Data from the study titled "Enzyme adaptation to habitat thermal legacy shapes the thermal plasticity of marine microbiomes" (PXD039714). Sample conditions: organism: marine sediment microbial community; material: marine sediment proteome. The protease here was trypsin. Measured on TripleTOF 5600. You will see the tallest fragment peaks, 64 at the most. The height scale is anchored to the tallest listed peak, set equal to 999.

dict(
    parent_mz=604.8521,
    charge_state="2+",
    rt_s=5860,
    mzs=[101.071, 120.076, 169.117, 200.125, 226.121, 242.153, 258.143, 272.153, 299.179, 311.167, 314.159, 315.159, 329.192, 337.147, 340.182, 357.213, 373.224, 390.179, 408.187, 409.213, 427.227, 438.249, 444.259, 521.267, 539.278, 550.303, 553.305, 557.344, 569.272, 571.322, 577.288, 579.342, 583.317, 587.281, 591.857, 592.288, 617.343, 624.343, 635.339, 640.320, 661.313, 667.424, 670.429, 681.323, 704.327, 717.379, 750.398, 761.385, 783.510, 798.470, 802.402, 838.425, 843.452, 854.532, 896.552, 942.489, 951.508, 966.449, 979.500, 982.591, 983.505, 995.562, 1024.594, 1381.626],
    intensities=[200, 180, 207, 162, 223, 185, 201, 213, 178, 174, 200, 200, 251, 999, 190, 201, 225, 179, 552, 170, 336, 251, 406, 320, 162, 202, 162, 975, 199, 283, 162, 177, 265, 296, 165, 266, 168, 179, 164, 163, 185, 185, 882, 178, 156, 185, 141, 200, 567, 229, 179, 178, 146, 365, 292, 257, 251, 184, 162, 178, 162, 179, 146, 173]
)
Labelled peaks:
ion	m/z
immonium Q	101.071
b3-H2O+	337.147
y3+	373.224
b4-H2O+	408.187
y4-NH3+	427.227
y4+	444.259
b5-H2O+	521.267
b5+	539.278
y5+	557.344
b6-NH3+	635.339
y6+	670.429
y7+	783.510
y8+	854.532
y9+	982.591
Proposed peptide: EPQALILAPTR (prob. 99%)
Modified residues: none
Molecular formula: C54H93N15O16
Calculated monoisotopic mass: 1207.6925 Da
Precursor mass error: -2.3 ppm
Matched intensity: 39%
Bond coverage: 7 of 10
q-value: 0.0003
Precursor neutral mass: 1207.690 Da
Residues the ladder does not order: E1-P2, P9-R11